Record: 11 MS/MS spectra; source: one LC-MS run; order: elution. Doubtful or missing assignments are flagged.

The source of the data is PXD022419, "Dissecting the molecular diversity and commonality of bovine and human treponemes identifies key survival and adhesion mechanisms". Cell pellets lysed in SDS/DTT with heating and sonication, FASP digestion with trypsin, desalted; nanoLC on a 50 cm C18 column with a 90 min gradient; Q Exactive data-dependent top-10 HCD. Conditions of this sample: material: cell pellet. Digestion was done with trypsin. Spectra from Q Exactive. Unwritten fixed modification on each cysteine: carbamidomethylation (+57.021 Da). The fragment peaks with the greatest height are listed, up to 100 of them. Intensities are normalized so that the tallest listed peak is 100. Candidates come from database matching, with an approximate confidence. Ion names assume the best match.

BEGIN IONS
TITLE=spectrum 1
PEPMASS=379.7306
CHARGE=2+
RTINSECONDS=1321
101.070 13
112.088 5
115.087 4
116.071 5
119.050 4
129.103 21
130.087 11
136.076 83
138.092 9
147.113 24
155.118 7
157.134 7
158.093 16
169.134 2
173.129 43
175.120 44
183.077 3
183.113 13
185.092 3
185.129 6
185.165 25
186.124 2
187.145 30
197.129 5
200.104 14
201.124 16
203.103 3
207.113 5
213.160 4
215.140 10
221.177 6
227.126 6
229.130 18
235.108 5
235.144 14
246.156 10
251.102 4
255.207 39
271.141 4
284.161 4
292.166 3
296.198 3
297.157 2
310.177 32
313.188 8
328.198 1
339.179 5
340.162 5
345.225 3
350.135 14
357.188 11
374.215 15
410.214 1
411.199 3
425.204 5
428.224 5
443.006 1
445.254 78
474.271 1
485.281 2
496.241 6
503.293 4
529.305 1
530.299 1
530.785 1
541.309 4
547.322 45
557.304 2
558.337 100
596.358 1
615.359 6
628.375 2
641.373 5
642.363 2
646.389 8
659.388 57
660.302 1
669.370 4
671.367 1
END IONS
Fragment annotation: y1 at 175.120 | y2 at 246.156 | y3 at 374.215 | y4 at 445.254 | y5 at 558.337 | y6 at 659.388 | b2 at 201.124 | y1-NH3 at 158.093 | y2-NH3 at 229.130 | y3-NH3 at 357.188 | y4-NH3 at 428.224 | y5-NH3 at 541.309 | y6-H2O at 641.373 | y6-NH3 at 642.363 | b2-H2O at 183.113 | b3-H2O at 296.198 | a2 at 173.129 | internal-LA-CO at 157.134 | internal-LA at 185.129 | internal-TL-CO at 187.145 | internal-TL-H2O at 197.129 | internal-AQ at 200.104 | internal-TL at 215.140 | internal-AQA at 271.141 | internal-LAQ at 313.188 | Q immonium at 101.070 | R-NH3 immonium at 112.088
Best hit: VTLAQAR (99%)
Monoisotopic mass: 757.4446 Da
Precursor error: +2.6 ppm
Intensity explained: 54%
Protein match: DUF2764 family protein (FUT82_04640, A0A0B7GUT4)
Stretches of unproven order: none

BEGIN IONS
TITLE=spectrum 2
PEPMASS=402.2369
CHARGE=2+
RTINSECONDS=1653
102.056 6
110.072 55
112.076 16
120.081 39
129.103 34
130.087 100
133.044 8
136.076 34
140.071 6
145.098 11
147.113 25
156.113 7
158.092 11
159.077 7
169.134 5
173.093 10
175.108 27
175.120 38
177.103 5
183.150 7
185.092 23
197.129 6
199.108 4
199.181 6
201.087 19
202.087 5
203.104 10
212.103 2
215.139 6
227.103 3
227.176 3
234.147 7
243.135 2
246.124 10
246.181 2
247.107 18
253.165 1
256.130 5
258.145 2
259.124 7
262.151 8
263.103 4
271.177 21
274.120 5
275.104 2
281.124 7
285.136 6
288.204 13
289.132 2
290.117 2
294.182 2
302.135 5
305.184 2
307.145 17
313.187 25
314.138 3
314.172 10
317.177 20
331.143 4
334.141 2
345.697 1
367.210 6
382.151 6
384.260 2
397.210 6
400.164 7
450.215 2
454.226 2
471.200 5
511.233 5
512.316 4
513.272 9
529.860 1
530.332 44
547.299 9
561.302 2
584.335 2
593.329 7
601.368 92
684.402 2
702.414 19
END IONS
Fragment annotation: y1 at 175.120 | y2 at 288.204 | y4 at 530.332 | y5 at 601.368 | y6 at 702.414 | b2 at 203.104 | y1-NH3 at 158.092 | y2-NH3 at 271.177 | y3-NH3 at 384.260 | y6-H2O at 684.402 | b2-H2O at 185.092 | b3-H2O at 256.130 | a2 at 175.108 | internal-TAE at 302.135 | internal-AEI at 314.172 | E immonium at 102.056
Best hit: TTAEILR (99%)
Monoisotopic mass: 802.4549 Da
Precursor error: +5.4 ppm
Intensity explained: 33%
Stretches of unproven order: E4-I5

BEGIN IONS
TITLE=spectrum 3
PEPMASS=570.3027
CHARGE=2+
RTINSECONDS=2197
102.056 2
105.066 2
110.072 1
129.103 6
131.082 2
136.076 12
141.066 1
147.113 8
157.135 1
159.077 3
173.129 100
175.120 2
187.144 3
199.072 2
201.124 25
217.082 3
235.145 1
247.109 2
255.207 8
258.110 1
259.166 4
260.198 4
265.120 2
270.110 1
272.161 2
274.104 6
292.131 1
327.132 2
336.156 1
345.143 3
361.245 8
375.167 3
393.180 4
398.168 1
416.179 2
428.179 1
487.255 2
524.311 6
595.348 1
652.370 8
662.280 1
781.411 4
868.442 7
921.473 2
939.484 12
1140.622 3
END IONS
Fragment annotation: y1 at 147.113 | y2 at 260.198 | y3 at 361.245 | y4 at 524.311 | y5 at 595.348 | y6 at 652.370 | y7 at 781.411 | y8 at 868.442 | y9 at 939.484 | b2 at 201.124 | b3 at 272.161 | y1-H2O at 129.103 | y9-H2O at 921.473 | a2 at 173.129 | internal-AS-CO at 131.082 | internal-AS-H2O at 141.066 | internal-AS at 159.077 | internal-SE-H2O at 199.072 | internal-SE at 217.082 | internal-YT-H2O at 247.109 | internal-EGA at 258.110 | internal-YT at 265.120 | internal-SEG at 274.104 | internal-GAY at 292.131 | internal-AYT at 336.156 | internal-ASEG at 345.143 | internal-GAYT at 393.180 | E immonium at 102.056 | Y immonium at 136.076
Best hit: SIASEGAYTLK (99%)
Monoisotopic mass: 1138.5870 Da
Precursor error: +3.4 ppm
Intensity explained: 86%
Protein match: V-type ATP synthase alpha chain (atpA, A0A0B7GVM1)
Stretches of unproven order: S1-I2

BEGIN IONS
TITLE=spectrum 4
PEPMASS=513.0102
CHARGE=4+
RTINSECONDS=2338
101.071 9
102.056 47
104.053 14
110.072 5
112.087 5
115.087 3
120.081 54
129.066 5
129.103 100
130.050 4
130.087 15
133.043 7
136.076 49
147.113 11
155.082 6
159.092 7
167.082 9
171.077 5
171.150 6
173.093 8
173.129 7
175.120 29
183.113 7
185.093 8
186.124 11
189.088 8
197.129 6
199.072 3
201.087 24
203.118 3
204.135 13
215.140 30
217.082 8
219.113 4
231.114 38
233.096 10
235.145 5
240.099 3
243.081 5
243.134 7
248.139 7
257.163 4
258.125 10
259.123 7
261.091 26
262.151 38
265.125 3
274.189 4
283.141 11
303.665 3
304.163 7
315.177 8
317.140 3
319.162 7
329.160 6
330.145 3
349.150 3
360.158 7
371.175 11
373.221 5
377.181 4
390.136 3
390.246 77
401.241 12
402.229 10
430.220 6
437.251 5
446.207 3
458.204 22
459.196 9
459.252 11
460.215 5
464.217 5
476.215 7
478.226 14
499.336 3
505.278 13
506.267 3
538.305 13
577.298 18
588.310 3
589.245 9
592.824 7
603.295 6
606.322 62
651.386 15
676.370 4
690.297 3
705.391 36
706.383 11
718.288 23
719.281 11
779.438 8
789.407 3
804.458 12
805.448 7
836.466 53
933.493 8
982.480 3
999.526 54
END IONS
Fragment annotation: y1 at 175.120 | y6 at 789.407 | b2 at 317.140 | b3 at 430.220 | b7^2 at 460.215 | a3 at 402.229 | E immonium at 102.056 | R-NH3 immonium at 112.087 | C(cam) immonium at 133.043
Best hit: RCIVTCEELVDEKEIR (80%)
Likely also present: QFAEMEVVTDSRK/3 at m/z 513.92, with y1 at 147.113 | y3 at 390.246 | b4 at 476.215 | y4 at 505.278 | y5 at 606.322 | y6 at 705.391 | y7 at 804.458

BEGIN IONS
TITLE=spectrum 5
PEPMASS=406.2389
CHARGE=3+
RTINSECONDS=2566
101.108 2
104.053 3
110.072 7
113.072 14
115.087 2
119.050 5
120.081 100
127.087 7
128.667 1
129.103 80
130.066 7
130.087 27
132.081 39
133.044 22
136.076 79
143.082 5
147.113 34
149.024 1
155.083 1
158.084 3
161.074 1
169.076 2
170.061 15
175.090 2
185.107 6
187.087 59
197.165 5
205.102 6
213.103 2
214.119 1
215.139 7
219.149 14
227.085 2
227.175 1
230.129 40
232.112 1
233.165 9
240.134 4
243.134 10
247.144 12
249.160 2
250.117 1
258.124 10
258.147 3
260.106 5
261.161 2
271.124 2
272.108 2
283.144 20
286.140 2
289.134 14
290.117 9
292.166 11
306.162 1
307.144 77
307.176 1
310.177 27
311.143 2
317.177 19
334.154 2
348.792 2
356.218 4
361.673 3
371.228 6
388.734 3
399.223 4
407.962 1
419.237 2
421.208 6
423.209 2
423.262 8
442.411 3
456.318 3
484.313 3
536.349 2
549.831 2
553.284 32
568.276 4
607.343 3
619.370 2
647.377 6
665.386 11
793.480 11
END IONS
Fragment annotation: y1 at 147.113 | y2 at 310.177 | y3 at 423.262 | y4 at 536.349 | y5 at 665.386 | y6 at 793.480 | b2 at 261.161 | y1-H2O at 129.103 | y1-NH3 at 130.087 | y2-H2O at 292.166 | y5-H2O at 647.377 | y6-NH3^2 at 388.734 | a2 at 233.165 | internal-EII at 356.218 | internal-KEI at 371.228 | internal-YKE at 421.208 | internal-KEII at 484.313 | internal-FYKE at 568.276 | K immonium at 101.108 | F immonium at 120.081 | Y immonium at 136.076
Best hit: IFYKEIIYK (99%)
Monoisotopic mass: 1215.6903 Da
Precursor error: +3.7 ppm
Intensity explained: 45%
Protein match: Lipoprotein (TPHV1_20210, A0A0B7GT70)
Stretches of unproven order: I1-F2

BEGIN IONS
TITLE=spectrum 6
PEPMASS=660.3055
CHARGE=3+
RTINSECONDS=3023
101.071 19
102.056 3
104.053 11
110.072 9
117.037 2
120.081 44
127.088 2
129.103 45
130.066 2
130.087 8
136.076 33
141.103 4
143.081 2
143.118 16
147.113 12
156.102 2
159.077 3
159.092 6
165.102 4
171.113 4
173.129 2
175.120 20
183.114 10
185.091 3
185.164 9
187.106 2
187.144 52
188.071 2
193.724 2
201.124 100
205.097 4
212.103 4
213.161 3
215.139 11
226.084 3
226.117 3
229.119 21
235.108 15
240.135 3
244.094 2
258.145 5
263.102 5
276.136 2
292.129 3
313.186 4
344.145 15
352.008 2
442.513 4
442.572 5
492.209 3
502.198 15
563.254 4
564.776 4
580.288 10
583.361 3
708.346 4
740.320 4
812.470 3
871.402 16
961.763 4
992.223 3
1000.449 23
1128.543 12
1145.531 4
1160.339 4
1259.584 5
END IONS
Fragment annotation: y1 at 175.120 | y4 at 580.288 | y5 at 708.346 | y6 at 871.402 | y7 at 1000.449 | y8 at 1128.543 | y8^2 at 564.776 | y9 at 1259.584 | b2 at 229.119 | b3 at 344.145 | y4-NH3 at 563.254 | a2 at 201.124 | internal-DF-CO at 235.108 | internal-KE-H2O at 240.135 | internal-KE at 258.145 | internal-DF at 263.102 | internal-FQ at 276.136 | internal-YQ at 292.129 | internal-DFQT at 492.209 | Q immonium at 101.071 | E immonium at 102.056 | M immonium at 104.053 | F immonium at 120.081 | Y immonium at 136.076
Best hit: DLDFQTMKEYQNYQR (99%)
Monoisotopic mass: 1977.8891 Da
Precursor error: +2.8 ppm
Intensity explained: 57%
Stretches of unproven order: D1-L2, F4-T6, N12-Q14

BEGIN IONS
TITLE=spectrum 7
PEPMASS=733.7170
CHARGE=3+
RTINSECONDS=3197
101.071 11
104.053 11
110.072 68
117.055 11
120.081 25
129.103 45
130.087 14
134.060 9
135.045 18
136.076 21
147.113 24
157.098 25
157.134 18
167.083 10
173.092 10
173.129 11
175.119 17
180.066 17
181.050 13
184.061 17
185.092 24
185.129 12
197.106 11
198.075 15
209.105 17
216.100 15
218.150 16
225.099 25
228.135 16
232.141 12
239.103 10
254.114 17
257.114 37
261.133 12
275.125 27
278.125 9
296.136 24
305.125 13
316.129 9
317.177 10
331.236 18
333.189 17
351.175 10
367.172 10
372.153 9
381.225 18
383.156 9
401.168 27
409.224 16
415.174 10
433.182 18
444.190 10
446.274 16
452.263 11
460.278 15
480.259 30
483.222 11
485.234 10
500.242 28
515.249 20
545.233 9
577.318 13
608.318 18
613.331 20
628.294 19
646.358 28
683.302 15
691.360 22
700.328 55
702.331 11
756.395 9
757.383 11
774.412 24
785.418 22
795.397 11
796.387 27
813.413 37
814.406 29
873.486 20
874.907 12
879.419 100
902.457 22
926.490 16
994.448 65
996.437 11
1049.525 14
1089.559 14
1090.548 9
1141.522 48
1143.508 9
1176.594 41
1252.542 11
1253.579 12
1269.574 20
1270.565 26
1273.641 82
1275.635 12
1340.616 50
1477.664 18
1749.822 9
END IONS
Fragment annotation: y1 at 147.113 | y2 at 218.150 | y3 at 331.236 | y4 at 460.278 | y5 at 646.358 | y6 at 774.412 | y7 at 873.486 | y9 at 1089.559 | y10 at 1176.594 | y11 at 1273.641 | b5 at 515.249 | b7 at 700.328 | b8 at 813.413 | b9 at 926.490 | y1-H2O at 129.103 | y1-NH3 at 130.087 | y6-NH3 at 757.383 | b7-NH3 at 683.302 | b8-H2O at 795.397 | b8-NH3 at 796.387 | a2 at 173.092 | a8 at 785.418 | internal-ADQG at 372.153 | internal-PSSE at 401.168 | internal-QWE at 444.190 | internal-PSSEVQ at 628.294 | Q immonium at 101.071
Best hit: AEKADQGIIPSSEVQWELAK (99%)
Monoisotopic mass: 2198.1219 Da
Precursor error: +3.3 ppm
Intensity explained: 31%
Protein match: Peptidase T (pepT, A0A0B7GVF1)
Stretches of unproven order: A1-D5, Q6-G7, S12-E13

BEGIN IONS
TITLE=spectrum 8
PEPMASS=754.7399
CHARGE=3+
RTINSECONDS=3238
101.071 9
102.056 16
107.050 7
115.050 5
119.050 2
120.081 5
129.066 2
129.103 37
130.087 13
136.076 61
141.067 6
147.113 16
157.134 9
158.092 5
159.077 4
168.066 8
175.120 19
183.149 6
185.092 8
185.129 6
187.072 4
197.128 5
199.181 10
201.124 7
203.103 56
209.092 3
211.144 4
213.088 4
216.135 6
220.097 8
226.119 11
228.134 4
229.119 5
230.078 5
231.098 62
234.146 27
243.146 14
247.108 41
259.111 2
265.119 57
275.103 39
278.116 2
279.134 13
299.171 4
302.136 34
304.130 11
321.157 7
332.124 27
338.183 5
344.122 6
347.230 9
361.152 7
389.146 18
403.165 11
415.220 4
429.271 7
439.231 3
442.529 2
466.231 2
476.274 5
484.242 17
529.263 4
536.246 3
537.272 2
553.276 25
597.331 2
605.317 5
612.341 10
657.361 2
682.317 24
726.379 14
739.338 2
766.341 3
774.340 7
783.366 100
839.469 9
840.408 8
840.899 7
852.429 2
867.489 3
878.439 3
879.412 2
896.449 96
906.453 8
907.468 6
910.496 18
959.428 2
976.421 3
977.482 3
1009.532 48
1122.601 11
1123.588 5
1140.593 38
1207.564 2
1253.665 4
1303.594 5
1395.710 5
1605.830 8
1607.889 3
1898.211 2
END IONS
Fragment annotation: y1 at 175.120 | y2 at 338.183 | y3 at 439.231 | y4 at 553.276 | y5 at 682.317 | y6 at 783.366 | y7 at 896.449 | y8 at 1009.532 | y12 at 1395.710 | b2 at 231.098 | b3 at 302.136 | b4 at 415.220 | b5 at 529.263 | b6 at 657.361 | b8 at 867.489 | b11 at 1140.593 | b12 at 1253.665 | y1-NH3 at 158.092 | y2-NH3 at 321.157 | y4-NH3 at 536.246 | y6-NH3 at 766.341 | y7-H2O at 878.439 | b2-H2O at 213.088 | a2 at 203.103 | internal-GT-H2O at 141.067 | internal-AL-CO at 157.134 | internal-GT at 159.077 | internal-PL-CO at 183.149 | internal-AL at 185.129 | internal-DI-CO at 201.124 | internal-PL at 211.144 | internal-LN at 228.134 | internal-DI at 229.119 | internal-NK at 243.146 | internal-TY-H2O at 247.108 | internal-TY at 265.119 | internal-ALN at 299.171 | internal-PLGTD at 484.242 | E immonium at 102.056 | Y immonium at 136.076
Best hit: TEALNKPLGTDILITENTYR (99%)
Monoisotopic mass: 2261.1903 Da
Precursor error: +3.3 ppm
Intensity explained: 62%
Stretches of unproven order: T1-E2, P7-L8, G9-D11

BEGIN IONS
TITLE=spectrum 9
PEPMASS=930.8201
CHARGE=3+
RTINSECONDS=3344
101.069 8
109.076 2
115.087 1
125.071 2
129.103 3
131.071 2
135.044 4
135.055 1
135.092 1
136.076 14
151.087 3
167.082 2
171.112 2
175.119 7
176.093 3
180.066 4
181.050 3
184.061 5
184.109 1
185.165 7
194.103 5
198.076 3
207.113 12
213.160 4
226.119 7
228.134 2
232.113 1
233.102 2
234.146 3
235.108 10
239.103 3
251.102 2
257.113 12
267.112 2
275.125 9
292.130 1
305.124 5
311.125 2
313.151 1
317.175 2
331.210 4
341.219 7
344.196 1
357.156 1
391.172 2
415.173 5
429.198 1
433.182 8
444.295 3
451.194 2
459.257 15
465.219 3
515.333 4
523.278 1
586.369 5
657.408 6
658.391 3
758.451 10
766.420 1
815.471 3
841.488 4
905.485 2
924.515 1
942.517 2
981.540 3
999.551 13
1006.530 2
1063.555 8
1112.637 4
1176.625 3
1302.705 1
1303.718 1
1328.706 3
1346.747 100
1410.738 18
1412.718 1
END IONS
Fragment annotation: y2 at 234.146 | y4 at 459.257 | b2 at 213.160 | b3 at 341.219 | y1-H2O at 129.103 | y3-H2O at 344.196 | a2 at 185.165 | Q immonium at 101.069 | Y immonium at 136.076
Best hit: LVQMVDYQGGNVEQIKDTSLLPQSK (60%)

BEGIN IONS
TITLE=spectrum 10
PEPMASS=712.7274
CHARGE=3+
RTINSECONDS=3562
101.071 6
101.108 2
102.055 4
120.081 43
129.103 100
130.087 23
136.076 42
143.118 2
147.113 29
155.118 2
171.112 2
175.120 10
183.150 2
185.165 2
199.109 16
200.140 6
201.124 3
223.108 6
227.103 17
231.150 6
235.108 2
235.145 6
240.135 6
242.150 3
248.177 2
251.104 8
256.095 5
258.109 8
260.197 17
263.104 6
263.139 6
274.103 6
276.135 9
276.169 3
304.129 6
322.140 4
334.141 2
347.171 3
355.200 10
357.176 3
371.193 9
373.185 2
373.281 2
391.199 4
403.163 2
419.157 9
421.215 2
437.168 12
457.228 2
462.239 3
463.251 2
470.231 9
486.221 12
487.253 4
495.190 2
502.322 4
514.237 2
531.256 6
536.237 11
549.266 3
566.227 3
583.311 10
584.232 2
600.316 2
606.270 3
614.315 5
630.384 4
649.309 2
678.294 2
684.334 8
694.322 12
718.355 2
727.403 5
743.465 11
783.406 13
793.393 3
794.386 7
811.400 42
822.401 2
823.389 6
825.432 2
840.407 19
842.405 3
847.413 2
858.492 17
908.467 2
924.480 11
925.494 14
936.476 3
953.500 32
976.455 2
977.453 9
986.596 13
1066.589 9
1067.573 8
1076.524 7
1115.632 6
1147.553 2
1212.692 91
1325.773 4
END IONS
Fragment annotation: y1 at 147.113 | y2 at 260.197 | y3 at 373.281 | y4 at 502.322 | y5 at 630.384 | y6 at 743.465 | y7 at 858.492 | y8 at 986.596 | y9 at 1115.632 | y10 at 1212.692 | y11 at 1325.773 | b2 at 276.169 | b3 at 391.199 | b4 at 462.239 | b5 at 549.266 | b7 at 811.400 | b8 at 924.480 | y1-H2O at 129.103 | y1-NH3 at 130.087 | b3-H2O at 373.185 | b4-NH3^2 at 223.108 | b5-H2O at 531.256 | b6-H2O at 694.322 | b7-H2O at 793.393 | b7-NH3 at 794.386 | a1 at 101.108 | a2 at 248.177 | a7 at 783.406 | internal-PE-CO at 199.109 | internal-PE at 227.103 | internal-FD-CO at 235.108 | internal-YV-CO at 235.145 | internal-LQ at 242.150 | internal-SY at 251.104 | internal-DAS-H2O at 256.095 | internal-QE at 258.109 | internal-FD at 263.104 | internal-YV at 263.139 | internal-DAS at 274.103 | internal-ASY-H2O at 304.129 | internal-ASY at 322.140 | internal-FDA at 334.141 | internal-PEK at 355.200 | internal-DLQ at 357.176 | internal-LQE at 371.193 | internal-DASY at 437.168 | internal-DLQE at 486.221 | internal-PEKDL at 583.311 | Q immonium at 101.071 | E immonium at 102.055 | F immonium at 120.081 | Y immonium at 136.076
Best hit: KFDASYVIPEKDLQEIIK (99%)
Monoisotopic mass: 2135.1514 Da
Precursor error: +4.2 ppm
Intensity explained: 73%
Stretches of unproven order: K1-F2, Y6-V7

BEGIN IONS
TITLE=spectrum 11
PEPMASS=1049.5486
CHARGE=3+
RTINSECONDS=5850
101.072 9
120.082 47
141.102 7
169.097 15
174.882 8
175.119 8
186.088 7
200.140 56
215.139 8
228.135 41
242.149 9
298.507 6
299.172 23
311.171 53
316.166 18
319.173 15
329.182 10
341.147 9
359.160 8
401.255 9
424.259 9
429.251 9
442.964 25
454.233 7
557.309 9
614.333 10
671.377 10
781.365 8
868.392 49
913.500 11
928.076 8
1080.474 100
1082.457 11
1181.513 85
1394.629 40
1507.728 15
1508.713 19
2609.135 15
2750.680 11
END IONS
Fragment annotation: y1 at 175.119 | y3 at 319.173 | y6 at 781.365 | y7 at 868.392 | y9 at 1080.474 | y10 at 1181.513 | y12 at 1394.629 | y13 at 1507.728 | b2 at 228.135 | b3 at 329.182 | b6 at 671.377 | b8 at 913.500 | b3-H2O at 311.171 | b4-H2O at 424.259 | a2 at 200.140 | internal-PA-CO at 141.102 | internal-PA at 169.097 | internal-QG at 186.088 | internal-IT at 215.139 | internal-IQ at 242.149 | internal-IQG at 299.172 | internal-PAF at 316.166 | internal-LPAF at 429.251 | internal-PAFIQ at 557.309 | internal-PAFIQG at 614.333 | Q immonium at 101.072 | F immonium at 120.082
Best hit: NITIQTELPAFIQGIINVTPDSFWEGSR (90%)
Monoisotopic mass: 3145.6084 Da
Precursor error: +4.9 ppm
Intensity explained: 83%
Protein match: dihydropteroate synthase (folP-B, A0A0B7GYE8)
Stretches of unproven order: N1-I2, I4-T6, E7-L8, P9-I15, N17-V18, P20-D21, F23-E25, G26-S27